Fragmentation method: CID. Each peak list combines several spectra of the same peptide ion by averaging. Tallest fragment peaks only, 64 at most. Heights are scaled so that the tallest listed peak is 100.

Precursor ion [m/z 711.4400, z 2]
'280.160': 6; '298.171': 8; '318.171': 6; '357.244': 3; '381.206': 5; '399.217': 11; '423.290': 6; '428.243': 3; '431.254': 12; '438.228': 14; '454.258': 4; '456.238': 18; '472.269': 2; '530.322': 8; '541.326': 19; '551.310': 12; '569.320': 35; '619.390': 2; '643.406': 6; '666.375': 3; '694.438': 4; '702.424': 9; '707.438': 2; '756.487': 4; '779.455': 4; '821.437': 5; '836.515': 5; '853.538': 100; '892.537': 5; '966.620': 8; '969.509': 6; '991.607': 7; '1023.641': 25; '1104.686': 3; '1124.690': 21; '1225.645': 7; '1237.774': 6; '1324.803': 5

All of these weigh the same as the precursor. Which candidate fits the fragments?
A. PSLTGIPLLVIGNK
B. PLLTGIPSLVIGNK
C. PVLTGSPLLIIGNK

A, that is, PSLTGIPLLVIGNK.

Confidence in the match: 99%
Ions assigned: 280.160 = b3-H2O, 298.171 = b3, 318.171 = y3, 381.206 = b4-H2O, 399.217 = b4, 423.290 = int PLLV, 428.243 = a5, 431.254 = y4, 438.228 = b5-H2O, 456.238 = b5, 530.322 = y5, 541.326 = a6, 551.310 = b6-H2O, 569.320 = b6, 619.390 = y12 2+, 643.406 = y6, 666.375 = b7, 702.424 = precursor-H2O 2+, 756.487 = y7, 779.455 = b8, 836.515 = y8-NH3, 853.538 = y8, 892.537 = b9, 966.620 = y9, 991.607 = b10, 1023.641 = y10, 1104.686 = b11, 1124.690 = y11, 1237.774 = y12, 1324.803 = y13